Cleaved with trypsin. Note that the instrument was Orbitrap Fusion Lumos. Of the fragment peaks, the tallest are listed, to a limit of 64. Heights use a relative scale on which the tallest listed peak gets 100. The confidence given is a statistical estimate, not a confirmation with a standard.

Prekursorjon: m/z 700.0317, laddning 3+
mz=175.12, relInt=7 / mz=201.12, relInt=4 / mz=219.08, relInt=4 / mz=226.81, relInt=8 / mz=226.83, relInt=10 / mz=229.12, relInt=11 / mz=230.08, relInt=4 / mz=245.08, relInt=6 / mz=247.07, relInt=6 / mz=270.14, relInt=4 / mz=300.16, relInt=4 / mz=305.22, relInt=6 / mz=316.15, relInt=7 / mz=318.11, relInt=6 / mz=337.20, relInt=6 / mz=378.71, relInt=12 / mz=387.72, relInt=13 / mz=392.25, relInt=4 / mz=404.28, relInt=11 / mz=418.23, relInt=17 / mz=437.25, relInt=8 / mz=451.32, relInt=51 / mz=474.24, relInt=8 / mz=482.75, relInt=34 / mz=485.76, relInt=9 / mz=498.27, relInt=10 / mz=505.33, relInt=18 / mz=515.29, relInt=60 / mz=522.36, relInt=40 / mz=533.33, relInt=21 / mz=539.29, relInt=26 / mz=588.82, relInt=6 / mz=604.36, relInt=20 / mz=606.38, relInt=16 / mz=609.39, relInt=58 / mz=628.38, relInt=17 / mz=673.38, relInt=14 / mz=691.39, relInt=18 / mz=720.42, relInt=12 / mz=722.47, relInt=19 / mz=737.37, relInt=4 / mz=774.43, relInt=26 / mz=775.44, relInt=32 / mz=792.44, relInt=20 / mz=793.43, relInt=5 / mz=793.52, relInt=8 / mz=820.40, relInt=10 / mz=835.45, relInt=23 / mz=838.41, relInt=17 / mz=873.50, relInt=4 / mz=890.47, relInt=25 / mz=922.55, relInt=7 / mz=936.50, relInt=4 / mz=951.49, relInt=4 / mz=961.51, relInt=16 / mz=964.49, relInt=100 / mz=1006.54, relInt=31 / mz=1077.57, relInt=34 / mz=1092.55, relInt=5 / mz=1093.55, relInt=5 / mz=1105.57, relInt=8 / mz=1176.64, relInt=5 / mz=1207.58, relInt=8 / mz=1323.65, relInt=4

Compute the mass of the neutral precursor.
2097.073 Da, found by subtracting 1.00728 from the m/z and multiplying the difference by 3.

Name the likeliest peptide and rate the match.
[TMTpro]-VEASTVDMADFIPATAR [0.99]

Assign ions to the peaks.
515.29 [y5] | 775.44 [y7] | 1006.54 [b7] | 774.43 [b5-H2O] | 890.47 [y8] | 533.33 [b2] | 604.36 [b3] | 792.44 [b5] | 691.39 [b4] | 505.33 [a2] | 628.38 [y6] | 961.51 [y9] | 673.38 [b4-H2O] | 404.28 [b1] | 498.27 [y5-NH3] | 1207.58 [y11] | 316.15 [TVD internal] | 175.12 [y1] | 318.11 [DMA internal] | 305.22 [cleaved tag] | 1093.55 [y10 isotope] | 1092.55 [y10] | 873.50 [b6-H2O] | 1323.65 [b10] | 270.14 [PAT internal]

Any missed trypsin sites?
Missed sites: 0.

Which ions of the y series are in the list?
y1, y5, y6, y7, y8, y9, y10 and y11.

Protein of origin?
HD-hydrolase domain containing protein (Bd3117, Q6MIN6), residues 91 to 107.

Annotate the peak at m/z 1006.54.
The signal at m/z 1006.54 corresponds to b7, namely the first 7 residues (VEASTVD), charge 1+.